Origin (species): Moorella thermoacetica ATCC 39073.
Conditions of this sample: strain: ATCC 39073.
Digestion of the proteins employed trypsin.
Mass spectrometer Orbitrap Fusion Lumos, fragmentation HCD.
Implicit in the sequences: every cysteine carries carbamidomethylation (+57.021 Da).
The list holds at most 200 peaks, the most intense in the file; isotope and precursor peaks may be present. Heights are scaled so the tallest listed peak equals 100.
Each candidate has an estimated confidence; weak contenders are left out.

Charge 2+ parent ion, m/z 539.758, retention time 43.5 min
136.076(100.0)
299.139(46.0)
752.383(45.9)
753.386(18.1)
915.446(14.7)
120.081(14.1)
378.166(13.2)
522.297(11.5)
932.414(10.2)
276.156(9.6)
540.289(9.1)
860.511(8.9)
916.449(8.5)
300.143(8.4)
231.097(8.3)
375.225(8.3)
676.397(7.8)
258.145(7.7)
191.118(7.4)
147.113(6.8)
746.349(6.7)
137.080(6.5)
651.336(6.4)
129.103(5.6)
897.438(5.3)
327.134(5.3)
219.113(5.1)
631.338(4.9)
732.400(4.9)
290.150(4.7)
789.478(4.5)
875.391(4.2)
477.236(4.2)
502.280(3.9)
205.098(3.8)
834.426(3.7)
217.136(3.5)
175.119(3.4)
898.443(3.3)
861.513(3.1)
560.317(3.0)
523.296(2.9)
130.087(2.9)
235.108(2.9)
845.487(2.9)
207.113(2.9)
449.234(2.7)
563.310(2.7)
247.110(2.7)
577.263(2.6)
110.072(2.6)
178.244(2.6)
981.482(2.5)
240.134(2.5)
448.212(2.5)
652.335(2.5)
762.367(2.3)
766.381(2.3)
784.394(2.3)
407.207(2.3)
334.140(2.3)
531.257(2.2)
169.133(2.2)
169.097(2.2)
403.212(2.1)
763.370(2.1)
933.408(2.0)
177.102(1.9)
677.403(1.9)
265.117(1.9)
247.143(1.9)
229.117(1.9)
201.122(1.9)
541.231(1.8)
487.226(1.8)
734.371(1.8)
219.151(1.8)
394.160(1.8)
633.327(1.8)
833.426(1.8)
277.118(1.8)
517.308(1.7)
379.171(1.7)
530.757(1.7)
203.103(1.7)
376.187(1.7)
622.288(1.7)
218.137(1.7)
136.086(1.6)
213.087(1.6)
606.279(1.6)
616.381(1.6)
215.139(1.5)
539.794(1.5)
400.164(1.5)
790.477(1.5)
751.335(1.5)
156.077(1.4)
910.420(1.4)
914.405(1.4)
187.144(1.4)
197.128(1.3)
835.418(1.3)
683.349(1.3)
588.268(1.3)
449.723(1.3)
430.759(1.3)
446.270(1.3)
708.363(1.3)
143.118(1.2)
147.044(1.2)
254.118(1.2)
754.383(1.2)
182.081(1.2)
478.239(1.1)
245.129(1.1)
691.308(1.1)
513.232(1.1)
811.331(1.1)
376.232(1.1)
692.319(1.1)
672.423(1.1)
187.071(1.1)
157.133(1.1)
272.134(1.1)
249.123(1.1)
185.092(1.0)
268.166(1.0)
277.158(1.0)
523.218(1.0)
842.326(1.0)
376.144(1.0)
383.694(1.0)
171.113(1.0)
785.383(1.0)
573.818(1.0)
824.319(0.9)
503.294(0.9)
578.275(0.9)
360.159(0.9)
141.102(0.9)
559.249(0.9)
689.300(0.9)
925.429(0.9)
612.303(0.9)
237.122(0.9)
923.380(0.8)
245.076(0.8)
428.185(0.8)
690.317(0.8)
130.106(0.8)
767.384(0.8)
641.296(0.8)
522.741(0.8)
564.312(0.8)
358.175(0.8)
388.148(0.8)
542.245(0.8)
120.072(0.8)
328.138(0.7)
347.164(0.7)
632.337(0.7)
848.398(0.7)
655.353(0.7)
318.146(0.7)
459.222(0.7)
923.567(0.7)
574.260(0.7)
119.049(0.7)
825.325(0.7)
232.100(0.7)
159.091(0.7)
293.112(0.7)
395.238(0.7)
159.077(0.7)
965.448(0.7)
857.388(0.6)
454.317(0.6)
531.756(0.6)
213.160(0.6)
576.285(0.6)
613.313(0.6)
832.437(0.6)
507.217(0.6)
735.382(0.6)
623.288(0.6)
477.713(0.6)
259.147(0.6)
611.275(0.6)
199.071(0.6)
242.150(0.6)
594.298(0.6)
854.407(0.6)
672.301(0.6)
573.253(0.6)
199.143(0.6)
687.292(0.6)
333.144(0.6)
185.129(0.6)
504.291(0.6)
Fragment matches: F immonium 120.08; y1-H2O 129.10; y1-NH3 130.09; y1-H2O isotope 130.11; Y immonium 136.08; Y immonium isotope 137.08; y1 147.11; int VE-CO 201.12; int TE-CO 203.10; int TE-H2O 213.09; int FV-CO 219.15; int VE 229.12; int TE 231.10; int TE isotope 232.10; int YT-CO 237.12; int YT-H2O 247.11; int FV 247.14; int EF-CO 249.12; y2-H2O 258.15; y2-H2O isotope 259.15; int YT 265.12; y2 276.16; int EF 277.12; y2 isotope 277.16; a2 299.14; a2 isotope 300.14; b2 327.13; b2 isotope 328.14; int EFV-H2O 358.18; y3 375.23; int EFV 376.19; y3 isotope 376.23; int TEF 378.17; int TEF isotope 379.17; int YTE 394.16; b3 428.19; int TEFV 477.24; int TEFV isotope 478.24; y4 522.30; y4 isotope 523.30; p-H2O 2+ 530.76; p-H2O 2+ isotope 531.26; p-H2O 2+ 2nd isotope 531.76; int YTEF 541.23; y5-H2O 633.33; y5 651.34; y5 isotope 652.34; y6-H2O 734.37; y6 752.38; y6 isotope 753.39; y6 2nd isotope 754.38; y7-H2O 897.44; y7-H2O isotope 898.44; y7 915.45; y7 isotope 916.45; b7 932.41
Candidate: YYTEFVEK
How sure: 99%
Could also be: none
Modifications: none
Formula: C52H71N9O16
Monoisotopic mass: 1077.5019 Da
Cleavages seen: 7 of 7
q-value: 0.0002
Precursor neutral mass: 1077.501 Da
Specificity: one end was not made by the enzyme
Order not shown by the fragments: none